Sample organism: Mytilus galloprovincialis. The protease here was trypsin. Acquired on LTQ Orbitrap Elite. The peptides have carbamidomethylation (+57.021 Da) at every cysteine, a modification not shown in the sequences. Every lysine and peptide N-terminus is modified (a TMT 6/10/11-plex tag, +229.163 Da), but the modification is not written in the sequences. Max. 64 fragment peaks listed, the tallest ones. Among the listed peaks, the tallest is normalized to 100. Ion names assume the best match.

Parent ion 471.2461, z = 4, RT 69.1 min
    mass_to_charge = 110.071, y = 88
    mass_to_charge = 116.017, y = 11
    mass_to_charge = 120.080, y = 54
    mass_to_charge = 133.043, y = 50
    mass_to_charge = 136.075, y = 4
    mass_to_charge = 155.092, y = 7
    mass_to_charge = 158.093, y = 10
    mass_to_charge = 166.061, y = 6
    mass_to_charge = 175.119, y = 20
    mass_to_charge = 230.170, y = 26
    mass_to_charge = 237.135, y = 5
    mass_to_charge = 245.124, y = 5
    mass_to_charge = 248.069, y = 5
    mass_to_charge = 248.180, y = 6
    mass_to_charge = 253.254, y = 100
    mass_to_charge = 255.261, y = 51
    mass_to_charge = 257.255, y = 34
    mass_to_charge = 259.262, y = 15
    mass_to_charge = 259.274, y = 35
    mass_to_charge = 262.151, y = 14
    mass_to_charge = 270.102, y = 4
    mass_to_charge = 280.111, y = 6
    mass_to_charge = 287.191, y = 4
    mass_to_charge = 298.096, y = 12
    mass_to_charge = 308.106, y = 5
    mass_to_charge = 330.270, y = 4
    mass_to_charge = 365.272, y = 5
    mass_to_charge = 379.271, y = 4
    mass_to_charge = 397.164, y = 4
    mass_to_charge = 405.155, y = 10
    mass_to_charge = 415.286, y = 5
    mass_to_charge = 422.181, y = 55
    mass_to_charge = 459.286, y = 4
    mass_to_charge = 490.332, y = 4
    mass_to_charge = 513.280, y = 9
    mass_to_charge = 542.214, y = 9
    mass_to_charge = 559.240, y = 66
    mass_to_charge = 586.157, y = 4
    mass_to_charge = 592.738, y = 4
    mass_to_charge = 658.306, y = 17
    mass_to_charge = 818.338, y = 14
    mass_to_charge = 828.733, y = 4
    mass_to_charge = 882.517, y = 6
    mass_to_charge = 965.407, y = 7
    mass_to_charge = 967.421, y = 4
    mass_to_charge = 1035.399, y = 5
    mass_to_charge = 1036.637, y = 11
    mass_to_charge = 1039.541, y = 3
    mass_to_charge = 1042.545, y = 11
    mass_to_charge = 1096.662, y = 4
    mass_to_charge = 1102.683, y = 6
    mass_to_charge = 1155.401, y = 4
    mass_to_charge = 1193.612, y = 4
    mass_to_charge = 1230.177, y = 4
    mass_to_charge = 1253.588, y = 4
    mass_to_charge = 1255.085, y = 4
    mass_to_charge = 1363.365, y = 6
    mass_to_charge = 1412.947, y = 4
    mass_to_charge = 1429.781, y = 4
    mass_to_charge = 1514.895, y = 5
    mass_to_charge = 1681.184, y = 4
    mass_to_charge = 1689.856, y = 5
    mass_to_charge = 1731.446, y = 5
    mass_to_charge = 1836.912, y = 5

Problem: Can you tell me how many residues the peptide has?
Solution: 11 residues.

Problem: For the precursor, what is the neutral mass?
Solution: The calculation (m/z − 1.00728) × 4 returns 1880.955 Da.

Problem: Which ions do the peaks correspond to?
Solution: 175.119 is y1 | 262.151 is y2 | 422.181 is y3 | 559.240 is y4 | 658.306 is y5 | 818.338 is y6 | 965.407 is y7 | 287.191 is b1 | 379.271 is b3(2+) | 459.286 is b4(2+) | 158.093 is y1-17 | 245.124 is y2-17 | 405.155 is y3-17 | 542.214 is y4-17 | 237.135 is internal VH | 248.069 is internal CS | 270.102 is internal HC-28 | 280.111 is internal CF-28 | 298.096 is internal HC | 308.106 is internal CF | 397.164 is internal CVH | 110.071 is imm H | 120.080 is imm F | 133.043 is imm C(cam) | 230.170 is intact tag

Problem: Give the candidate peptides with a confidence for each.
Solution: GKLCFCVHCSR
P(correct): 99%

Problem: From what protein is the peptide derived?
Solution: Myticin C isoform k (G3EST5), residues 50 to 60.

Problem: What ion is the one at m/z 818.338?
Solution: The peak at m/z 818.338 is y6: the last 6 residues (CVHCSR), charge 1+.

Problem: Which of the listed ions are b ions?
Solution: b1, b3 and b4.

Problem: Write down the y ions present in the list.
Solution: y1, y2, y3, y4, y5, y6 and y7.